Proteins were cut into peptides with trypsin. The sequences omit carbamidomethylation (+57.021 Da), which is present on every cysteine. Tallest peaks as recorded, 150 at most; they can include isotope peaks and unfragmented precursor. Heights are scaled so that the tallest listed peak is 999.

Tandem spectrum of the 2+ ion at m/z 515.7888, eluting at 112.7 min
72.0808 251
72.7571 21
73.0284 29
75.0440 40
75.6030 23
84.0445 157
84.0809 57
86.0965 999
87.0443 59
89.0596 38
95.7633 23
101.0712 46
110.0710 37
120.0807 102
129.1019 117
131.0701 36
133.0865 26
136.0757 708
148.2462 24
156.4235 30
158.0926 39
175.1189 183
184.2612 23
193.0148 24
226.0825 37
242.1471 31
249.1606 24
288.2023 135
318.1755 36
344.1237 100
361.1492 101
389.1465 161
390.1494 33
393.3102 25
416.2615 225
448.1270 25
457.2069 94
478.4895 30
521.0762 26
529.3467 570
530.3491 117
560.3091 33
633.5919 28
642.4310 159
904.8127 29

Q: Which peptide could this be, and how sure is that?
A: (-17.03)-QNYILQIR
Confidence: 99%

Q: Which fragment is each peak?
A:
| m/z | ion |
|---|---|
| 175.12 | y1+ |
| 288.20 | y2+ |
| 416.26 | y3+ |
| 529.35 | y4+ |
| 642.43 | y5+ |
| 226.08 | b2+ |
| 389.15 | b3+ |
| 158.09 | y1-NH3+ |
| 84.04 | a1+ |
| 361.15 | a3+ |
| 86.10 | imm L/I |
| 101.07 | imm Q |
| 136.08 | imm Y |
| 390.15 | b3+ isotope |
| 530.35 | y4+ isotope |

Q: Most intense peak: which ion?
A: Assignment for m/z 86.0965: imm L/I, i.e. the immonium ion of leucine or isoleucine.

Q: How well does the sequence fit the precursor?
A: We calculate m/z 515.7876, so the error is +2.2 ppm.

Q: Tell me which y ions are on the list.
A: y1, y2, y3, y4 and y5.